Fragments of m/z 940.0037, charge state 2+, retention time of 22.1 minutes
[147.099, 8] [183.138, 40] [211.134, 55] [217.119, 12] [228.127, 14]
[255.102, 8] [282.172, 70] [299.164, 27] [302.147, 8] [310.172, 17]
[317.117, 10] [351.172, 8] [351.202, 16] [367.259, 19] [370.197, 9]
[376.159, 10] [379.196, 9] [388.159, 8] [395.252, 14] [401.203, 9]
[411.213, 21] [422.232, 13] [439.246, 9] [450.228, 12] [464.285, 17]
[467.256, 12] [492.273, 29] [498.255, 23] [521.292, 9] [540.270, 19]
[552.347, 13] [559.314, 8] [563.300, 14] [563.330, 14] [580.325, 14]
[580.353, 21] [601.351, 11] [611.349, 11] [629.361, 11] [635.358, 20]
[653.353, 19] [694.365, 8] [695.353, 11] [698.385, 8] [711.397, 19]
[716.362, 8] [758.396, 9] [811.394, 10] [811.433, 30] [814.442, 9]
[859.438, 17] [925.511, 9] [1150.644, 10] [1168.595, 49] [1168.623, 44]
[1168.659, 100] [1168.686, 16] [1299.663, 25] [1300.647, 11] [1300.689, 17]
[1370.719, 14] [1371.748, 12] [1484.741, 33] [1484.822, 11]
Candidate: PLALNAMPFLGTLETYK 99%
PTMs: none
Elemental formula: C88H139N19O24S
Calculated mass: 1877.9961 Da
Share of listed intensity explained: 26%
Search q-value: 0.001
Protein: tRNA-specific 2-thiouridylase MnmA (mnmA, O25893)
Location: 169-185
Precursor neutral mass: 1877.993 Da
Order not fixed by the main ion series: P1-L4, P8-L10, G11-T12, E14-T15, Y16-K17
Labelled peaks:
[147.099, 8](unassigned) [183.138, 40](unassigned) [211.134, 55](unassigned) [217.119, 12](unassigned) [228.127, 14](unassigned)
[255.102, 8](unassigned) [282.172, 70](unassigned) [299.164, 27](unassigned) [302.147, 8](unassigned) [310.172, 17](y2)
[317.117, 10](unassigned) [351.172, 8](unassigned) [351.202, 16](unassigned) [367.259, 19](unassigned) [370.197, 9](unassigned)
[376.159, 10](unassigned) [379.196, 9](unassigned) [388.159, 8](unassigned) [395.252, 14](unassigned) [401.203, 9](internal GTLE)
[411.213, 21](unassigned) [422.232, 13](unassigned) [439.246, 9](unassigned) [450.228, 12](unassigned) [464.285, 17](unassigned)
[467.256, 12](unassigned) [492.273, 29](b5-NH3) [498.255, 23](unassigned) [521.292, 9](unassigned) [540.270, 19](y4)
[552.347, 13](unassigned) [559.314, 8](unassigned) [563.300, 14](unassigned) [563.330, 14](b6-NH3) [580.325, 14](unassigned)
[580.353, 21](b6) [601.351, 11](unassigned) [611.349, 11](unassigned) [629.361, 11](unassigned) [635.358, 20](unassigned)
[653.353, 19](y5) [694.365, 8](b7-NH3) [695.353, 11](unassigned) [698.385, 8](unassigned) [711.397, 19](b7)
[716.362, 8](unassigned) [758.396, 9](unassigned) [811.394, 10](unassigned) [811.433, 30](y7) [814.442, 9](unassigned)
[859.438, 17](unassigned) [925.511, 9](unassigned) [1150.644, 10](unassigned) [1168.595, 49](unassigned) [1168.623, 44](y10)
[1168.659, 100](unassigned) [1168.686, 16](unassigned) [1299.663, 25](y11) [1300.647, 11](unassigned) [1300.689, 17](unassigned)
[1370.719, 14](y12) [1371.748, 12](unassigned) [1484.741, 33](y13) [1484.822, 11](unassigned)

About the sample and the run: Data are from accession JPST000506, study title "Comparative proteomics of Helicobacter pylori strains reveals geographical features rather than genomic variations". Sample conditions: organism: Helicobacter pylori. The proteins underwent trypsin digestion.